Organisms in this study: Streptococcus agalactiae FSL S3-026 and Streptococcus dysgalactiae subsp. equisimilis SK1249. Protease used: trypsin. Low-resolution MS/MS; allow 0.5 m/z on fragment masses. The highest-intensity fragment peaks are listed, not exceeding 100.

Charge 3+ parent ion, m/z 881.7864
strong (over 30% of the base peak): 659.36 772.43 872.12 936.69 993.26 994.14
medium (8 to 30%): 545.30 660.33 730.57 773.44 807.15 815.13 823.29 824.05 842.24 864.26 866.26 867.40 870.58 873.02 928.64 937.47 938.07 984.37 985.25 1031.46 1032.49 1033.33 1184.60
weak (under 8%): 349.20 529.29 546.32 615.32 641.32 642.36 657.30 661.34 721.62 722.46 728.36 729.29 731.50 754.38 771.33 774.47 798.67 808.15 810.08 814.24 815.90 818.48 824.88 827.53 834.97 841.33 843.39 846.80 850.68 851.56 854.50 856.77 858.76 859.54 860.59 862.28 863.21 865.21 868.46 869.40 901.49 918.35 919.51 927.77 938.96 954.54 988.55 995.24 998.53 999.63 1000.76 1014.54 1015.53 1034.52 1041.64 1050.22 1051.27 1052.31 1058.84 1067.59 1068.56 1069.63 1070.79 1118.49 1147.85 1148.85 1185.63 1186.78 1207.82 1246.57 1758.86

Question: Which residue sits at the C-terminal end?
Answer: That is lysine (K).

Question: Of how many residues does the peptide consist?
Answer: The peptide is 24 residues long.

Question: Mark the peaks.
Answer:
- y3 +DSK, 349.20
- y5 +PV, 545.30
- y6 +N, 659.36
- y7 +I, 772.43
- y9 +IL, 998.53
- y10 +A, 1069.63
- y11 +D, 1184.60
- y15++, 807.15
- b5, 529.29
- b6 +Q, 657.30
- b7 +N, 771.33
- b8 +F, 918.35
- b9 +I, 1031.46
- b10 +S, 1118.49
- b11 +Q, 1246.57
- b13++ +NV, 730.57
- b15++ +DA, 823.29
- b16 +I, 1758.86
- b17++ +L, 936.69
- b18++ +I, 993.26
- y6-H2O, 641.32
- y8-H2O, 867.40
- y5 13C, 546.32
- y6 13C, 660.33
- y7 13C, 773.44
- b8 13C, 919.51
- y9 13C, 999.63
- b9 13C, 1032.49
- y11 13C, 1185.63

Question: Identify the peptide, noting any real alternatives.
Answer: QADDVQNFISQNVDAILINPVDSK, probability 0.99